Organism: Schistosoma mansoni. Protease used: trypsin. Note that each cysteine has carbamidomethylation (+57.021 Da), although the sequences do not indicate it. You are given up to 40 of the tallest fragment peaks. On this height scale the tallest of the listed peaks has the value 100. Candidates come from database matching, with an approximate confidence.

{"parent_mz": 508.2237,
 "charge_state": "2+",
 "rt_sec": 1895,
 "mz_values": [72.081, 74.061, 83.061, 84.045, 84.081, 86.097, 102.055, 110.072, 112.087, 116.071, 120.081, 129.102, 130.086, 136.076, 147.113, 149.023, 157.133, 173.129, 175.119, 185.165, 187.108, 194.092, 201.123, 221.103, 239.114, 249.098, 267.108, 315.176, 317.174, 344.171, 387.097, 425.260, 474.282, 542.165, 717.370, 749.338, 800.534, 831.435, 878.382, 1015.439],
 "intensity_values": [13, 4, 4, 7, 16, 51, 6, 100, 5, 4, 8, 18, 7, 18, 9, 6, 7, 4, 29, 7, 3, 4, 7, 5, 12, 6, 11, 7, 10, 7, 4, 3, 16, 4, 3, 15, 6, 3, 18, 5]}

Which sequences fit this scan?
HECDLWR, probability 98%

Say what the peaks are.
84.045 immonium E-H2O; 86.097 immonium L/I; 102.055 immonium E; 110.072 immonium H; 112.087 immonium R-NH3; 175.119 y1; 239.114 a2; 249.098 b2-H2O; 267.108 b2; 344.171 y2-NH3; 474.282 y3; 542.165 b4; 749.338 y5; 878.382 y6; 1015.439 p